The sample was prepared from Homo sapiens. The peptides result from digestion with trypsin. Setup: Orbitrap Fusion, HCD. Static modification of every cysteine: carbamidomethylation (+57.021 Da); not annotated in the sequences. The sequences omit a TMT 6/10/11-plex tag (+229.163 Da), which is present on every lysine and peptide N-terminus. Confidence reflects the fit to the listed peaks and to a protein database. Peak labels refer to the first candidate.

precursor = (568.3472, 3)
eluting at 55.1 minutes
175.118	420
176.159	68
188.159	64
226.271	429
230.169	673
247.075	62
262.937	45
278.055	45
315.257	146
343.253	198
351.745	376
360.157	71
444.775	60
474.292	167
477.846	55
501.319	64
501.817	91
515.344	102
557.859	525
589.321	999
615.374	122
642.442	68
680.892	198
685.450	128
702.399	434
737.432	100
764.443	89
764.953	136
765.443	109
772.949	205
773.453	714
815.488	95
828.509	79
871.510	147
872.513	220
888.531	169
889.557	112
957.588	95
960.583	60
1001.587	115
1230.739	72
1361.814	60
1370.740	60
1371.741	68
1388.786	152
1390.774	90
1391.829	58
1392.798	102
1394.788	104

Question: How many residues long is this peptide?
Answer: Residues: 11.

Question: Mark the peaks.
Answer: 589.321 (b3), 230.169 (cleaved tag), 557.859 (y8++), 702.399 (b4), 175.118 (y1), 351.745 (y4++), 872.513 (b6), 343.253 (b1), 680.892 (y10++), 888.531 (y6), 474.292 (b2), 871.510 (y6-NH3), 315.257 (a1), 764.953 (b10++), 685.450 (y4-NH3), 615.374 (y9++), 515.344 (y2-NH3), 815.488 (b5), 360.157 (internal MDL), 501.319 (y7++), 247.075 (internal MD), 444.775 (y6++)

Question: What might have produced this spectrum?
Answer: LMDLLGEGLKR (confidence 0.99)

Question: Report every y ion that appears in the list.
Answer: y1, y4, y6, y7, y8, y9 and y10.